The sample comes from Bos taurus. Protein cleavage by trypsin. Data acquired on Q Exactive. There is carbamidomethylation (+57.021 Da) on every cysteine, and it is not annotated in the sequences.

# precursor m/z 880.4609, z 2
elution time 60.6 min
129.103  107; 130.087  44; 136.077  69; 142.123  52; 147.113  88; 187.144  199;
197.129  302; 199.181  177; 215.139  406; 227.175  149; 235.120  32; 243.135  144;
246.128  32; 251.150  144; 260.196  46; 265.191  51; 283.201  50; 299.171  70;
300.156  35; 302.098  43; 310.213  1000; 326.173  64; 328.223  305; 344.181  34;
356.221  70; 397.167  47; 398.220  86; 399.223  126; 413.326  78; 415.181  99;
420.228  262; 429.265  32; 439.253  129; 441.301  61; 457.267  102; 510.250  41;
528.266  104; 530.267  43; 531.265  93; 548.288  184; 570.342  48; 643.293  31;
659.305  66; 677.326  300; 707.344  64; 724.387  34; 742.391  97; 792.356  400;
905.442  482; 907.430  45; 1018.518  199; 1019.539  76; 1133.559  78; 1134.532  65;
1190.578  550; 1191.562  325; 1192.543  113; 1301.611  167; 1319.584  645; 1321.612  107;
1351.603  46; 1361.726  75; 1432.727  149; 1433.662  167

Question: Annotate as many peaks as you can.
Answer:
147.113 y1
260.196 y2
420.228 y3
548.288 y4
677.326 y5
792.356 y6
905.442 y7
1018.518 y8
1133.559 y9
1190.578 y10
1432.727 y12
215.139 b2
328.223 b3
441.301 b4
570.342 b5
742.391 b7
129.103 y1-H2O
130.087 y1-NH3
531.265 y4-NH3
659.305 y5-H2O
1301.611 y11-H2O
197.129 b2-H2O
310.213 b3-H2O
724.387 b7-H2O
187.144 a2
199.181 internal-LL-CO
227.175 internal-LL
243.135 internal-LE
300.156 internal-LEG
302.098 internal-EGD
356.221 internal-LLE
399.223 internal-GDIL
415.181 internal-LEGD
457.267 internal-TLLE

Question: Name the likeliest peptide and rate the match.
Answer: LTLLEGDILDEQCLK (prob. 0.99)

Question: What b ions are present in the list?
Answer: b2, b3, b4, b5 and b7.